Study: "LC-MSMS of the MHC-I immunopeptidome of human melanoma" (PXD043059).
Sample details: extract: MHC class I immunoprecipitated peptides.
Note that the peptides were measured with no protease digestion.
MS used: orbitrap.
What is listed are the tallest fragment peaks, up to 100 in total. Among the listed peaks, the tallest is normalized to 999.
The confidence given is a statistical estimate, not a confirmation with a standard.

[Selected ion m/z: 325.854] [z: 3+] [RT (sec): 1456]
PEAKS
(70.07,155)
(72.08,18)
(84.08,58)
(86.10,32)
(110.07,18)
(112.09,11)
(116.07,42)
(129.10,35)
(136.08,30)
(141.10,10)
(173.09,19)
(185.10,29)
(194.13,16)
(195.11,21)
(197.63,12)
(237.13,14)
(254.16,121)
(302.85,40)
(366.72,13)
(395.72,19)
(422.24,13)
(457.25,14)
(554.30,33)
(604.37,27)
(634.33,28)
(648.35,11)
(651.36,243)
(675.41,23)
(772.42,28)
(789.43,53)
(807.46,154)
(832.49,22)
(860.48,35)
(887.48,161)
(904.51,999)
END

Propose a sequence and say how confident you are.
APRPPRQGP [99%]

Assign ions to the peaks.
immonium P 70.07 | immonium R-NH3 112.09 | y1 116.07 | a2 141.10 | y2 173.09 | internal PP 195.11 | internal PR 254.16 | y7-NH3 2+ 395.72 | b8-NH3 2+ 422.24 | y4 457.25 | y5 554.30 | internal PRPPR 604.37 | y6-NH3 634.33 | y6 651.36 | b6 675.41 | y7 807.46 | a8 832.49 | b8 860.48 | y8-NH3 887.48 | y8 904.51